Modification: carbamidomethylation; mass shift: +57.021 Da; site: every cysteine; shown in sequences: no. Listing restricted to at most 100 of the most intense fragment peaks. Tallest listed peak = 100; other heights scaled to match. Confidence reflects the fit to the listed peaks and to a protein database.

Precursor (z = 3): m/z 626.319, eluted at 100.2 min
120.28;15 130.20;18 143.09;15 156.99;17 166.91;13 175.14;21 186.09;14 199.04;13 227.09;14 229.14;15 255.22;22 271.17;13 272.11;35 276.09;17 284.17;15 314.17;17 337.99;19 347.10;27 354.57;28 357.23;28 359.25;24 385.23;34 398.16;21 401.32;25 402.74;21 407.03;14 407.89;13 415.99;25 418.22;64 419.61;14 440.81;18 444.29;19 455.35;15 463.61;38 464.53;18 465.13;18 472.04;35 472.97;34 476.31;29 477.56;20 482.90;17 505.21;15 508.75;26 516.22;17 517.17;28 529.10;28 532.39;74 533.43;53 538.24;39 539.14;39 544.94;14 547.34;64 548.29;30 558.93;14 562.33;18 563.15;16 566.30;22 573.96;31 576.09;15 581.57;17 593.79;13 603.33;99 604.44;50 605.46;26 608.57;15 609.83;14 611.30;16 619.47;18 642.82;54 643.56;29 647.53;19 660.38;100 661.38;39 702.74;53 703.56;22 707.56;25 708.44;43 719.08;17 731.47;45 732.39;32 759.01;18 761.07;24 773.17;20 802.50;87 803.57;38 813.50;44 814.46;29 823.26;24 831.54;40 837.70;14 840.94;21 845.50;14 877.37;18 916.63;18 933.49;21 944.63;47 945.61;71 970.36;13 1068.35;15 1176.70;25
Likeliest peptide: RFPDMPSLMAALEAATR
Est. probability: 0.99
Elemental formula: C81H133N23O24S2
Monoisotopic mass: 1875.9335 Da
Matched intensity: 26%
Species: Methylorubrum extorquens
Neutral mass: 1875.935 Da
Order not shown by the fragments: R1-P3, M5-S7, A14-T16
Identified fragments: 120.28 (F immonium); 175.14 (y1); 401.32 (b3); 418.22 (y4); 516.22 (b4); 538.24 (b9++); 547.34 (y5); 548.29 (y5 M+1); 573.96 (b10++); 660.38 (y6); 661.38 (y6 M+1); 731.47 (y7); 802.50 (y8); 803.57 (y8 M+1); 831.54 (b7); 933.49 (y9); 944.63 (b8)

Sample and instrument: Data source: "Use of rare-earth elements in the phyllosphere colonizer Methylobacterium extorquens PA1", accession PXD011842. Derived from Methylorubrum extorquens PA1. Sample details: strain: PA1; material: bacterial cells. Protease for the digest: trypsin. MS instrument: Orbitrap Fusion | fragmentation: HCD. Expect fragment mass errors of up to 0.5 m/z.